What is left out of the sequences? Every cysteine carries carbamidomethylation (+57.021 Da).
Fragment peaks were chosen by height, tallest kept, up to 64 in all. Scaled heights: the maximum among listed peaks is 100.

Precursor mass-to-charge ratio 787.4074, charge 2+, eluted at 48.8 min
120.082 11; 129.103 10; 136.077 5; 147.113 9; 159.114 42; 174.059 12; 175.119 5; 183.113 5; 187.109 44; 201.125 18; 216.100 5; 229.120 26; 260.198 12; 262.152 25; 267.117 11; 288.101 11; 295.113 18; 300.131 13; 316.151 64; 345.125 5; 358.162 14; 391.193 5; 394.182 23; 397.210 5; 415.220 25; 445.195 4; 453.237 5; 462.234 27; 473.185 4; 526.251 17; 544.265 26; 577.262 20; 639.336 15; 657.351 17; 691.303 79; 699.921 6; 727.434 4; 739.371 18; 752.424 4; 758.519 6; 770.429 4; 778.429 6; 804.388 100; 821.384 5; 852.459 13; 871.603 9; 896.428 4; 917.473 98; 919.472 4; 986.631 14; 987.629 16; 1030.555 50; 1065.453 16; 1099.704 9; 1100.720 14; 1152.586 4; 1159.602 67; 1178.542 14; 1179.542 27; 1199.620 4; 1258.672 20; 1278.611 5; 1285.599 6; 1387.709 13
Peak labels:
175.12 y1
262.15 y2
391.19 y3
462.23 y4
577.26 y5
691.30 y6
804.39 y7
917.47 y8
1030.56 y9
1159.60 y10
1258.67 y11
1387.71 y12
187.11 b2
316.15 b3
415.22 b4
544.27 b5
657.35 b6
770.43 b7
394.18 y7-NH3^2
397.21 b4-H2O
526.25 b5-H2O
639.34 b6-H2O
752.42 b7-H2O
159.11 a2
201.13 internal VE-CO
229.12 internal VE
358.16 internal EVE
Possible peptides:
#1 SVEVEILLNDAESR [0.99]
PTMs: none
Formula: C66H112N18O26
Calculated mass: 1572.7995 Da
Precursor error: +0.5 ppm
Share of listed intensity explained: 71%
Species: Homo sapiens
Neutral mass: 1572.800 Da

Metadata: Source species: Homo sapiens. Spectra were acquired by HCD fragmentation.